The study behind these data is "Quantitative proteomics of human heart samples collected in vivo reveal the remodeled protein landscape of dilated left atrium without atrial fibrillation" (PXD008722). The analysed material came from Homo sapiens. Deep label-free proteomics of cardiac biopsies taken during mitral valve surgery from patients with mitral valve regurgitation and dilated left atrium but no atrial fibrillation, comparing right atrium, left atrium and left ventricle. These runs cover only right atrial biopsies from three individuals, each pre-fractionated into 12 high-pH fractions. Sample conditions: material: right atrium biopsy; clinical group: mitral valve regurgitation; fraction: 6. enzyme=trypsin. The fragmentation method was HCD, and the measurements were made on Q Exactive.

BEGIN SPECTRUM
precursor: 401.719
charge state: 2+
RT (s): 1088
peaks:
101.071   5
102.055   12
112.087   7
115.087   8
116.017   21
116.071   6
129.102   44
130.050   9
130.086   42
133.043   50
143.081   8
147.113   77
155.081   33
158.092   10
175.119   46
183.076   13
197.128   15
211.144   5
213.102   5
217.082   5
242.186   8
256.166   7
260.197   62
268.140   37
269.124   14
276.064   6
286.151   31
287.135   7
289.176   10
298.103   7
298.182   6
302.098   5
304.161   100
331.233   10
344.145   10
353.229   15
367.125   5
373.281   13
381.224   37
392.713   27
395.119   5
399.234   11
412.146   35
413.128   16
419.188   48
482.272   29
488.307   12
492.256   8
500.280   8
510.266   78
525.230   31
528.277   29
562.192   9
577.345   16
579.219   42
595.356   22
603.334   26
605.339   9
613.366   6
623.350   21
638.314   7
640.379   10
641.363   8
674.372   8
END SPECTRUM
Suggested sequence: QADDLLK
Reliability: high, 99%
Formula: C34H59N9O13
Cleavages seen: 6 of 6
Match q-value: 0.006
Precursor neutral mass: 801.423 Da
Order not shown by the fragments: none
What each peak is: {"y1": 147.113, "y2": 260.197, "y3": 373.281, "y4": 488.307, "y5": 603.334, "y6": 674.372, "y1-H2O": 129.102, "y1-NH3": 130.086, "y2-H2O": 242.186, "b2-NH3": 183.076, "b3-NH3": 298.103, "b4-H2O": 412.146, "b4-NH3": 413.128, "b5-H2O": 525.230, "b6-H2O": 638.314, "a1": 101.071, "a3": 287.135, "prec-H2O^2": 392.713, "internal ADD": 302.098, "internal DDL": 344.145}